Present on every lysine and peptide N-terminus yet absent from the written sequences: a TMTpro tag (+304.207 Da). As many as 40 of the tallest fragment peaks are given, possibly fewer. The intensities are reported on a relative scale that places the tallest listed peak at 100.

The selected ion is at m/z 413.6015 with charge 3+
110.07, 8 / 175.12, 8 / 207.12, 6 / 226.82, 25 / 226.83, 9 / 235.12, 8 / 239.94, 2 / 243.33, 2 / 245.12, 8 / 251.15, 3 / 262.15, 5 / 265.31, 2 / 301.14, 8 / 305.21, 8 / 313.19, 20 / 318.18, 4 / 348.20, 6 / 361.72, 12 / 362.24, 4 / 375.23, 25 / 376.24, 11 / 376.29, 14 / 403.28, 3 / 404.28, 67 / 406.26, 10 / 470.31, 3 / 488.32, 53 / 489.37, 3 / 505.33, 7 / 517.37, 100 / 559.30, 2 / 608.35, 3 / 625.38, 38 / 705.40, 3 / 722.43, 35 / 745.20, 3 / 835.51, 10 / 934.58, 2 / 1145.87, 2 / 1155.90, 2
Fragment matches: 175.12 = y1, 262.15 = y2, 375.23 = y3, 488.32 = y4, 625.38 = y5, 313.19 = y5^2+, 722.43 = y6, 361.72 = y6^2+, 835.51 = y7, 404.28 = b1, 517.37 = b2, 376.24 = b4^2+, 245.12 = y2-NH3, 470.31 = y4-H2O, 608.35 = y5-NH3, 705.40 = y6-NH3, 376.29 = a1, 489.37 = a2, 207.12 = PH-CO internal, 235.12 = PH internal, 251.15 = HL internal, 348.20 = LPH internal, 110.07 = imm. H, 305.21 = tag ion
Likeliest peptide: VLPHLLSR
Conf.: 99%
Other candidates: none
Modified residues: only the fixed ones | Elemental formula: C51[13C]7H100N14[15N]2O13 | Calculated monoisotopic mass: 1237.7831 Da | Intensity explained: 84% | Cleavages seen: 7 of 7 | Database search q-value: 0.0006 | Source protein: Probable acyl-CoA dehydrogenase (Bd2924, Q6MJ59) | Taxon: Bdellovibrio bacteriovorus | Precursor neutral mass: 1237.783 Da | Order taken from the database: none

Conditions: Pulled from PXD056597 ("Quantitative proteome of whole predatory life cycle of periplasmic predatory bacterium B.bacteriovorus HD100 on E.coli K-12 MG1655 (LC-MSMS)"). The sample originates from Bdellovibrio bacteriovorus HD100. The sample: strain: HD100 and K-12 MG1655; material: cell pellet; genotype: wild type; medium: Ca/HEPES buffer. Enzyme used for proteolysis: trypsin. Measured on Orbitrap Fusion Lumos.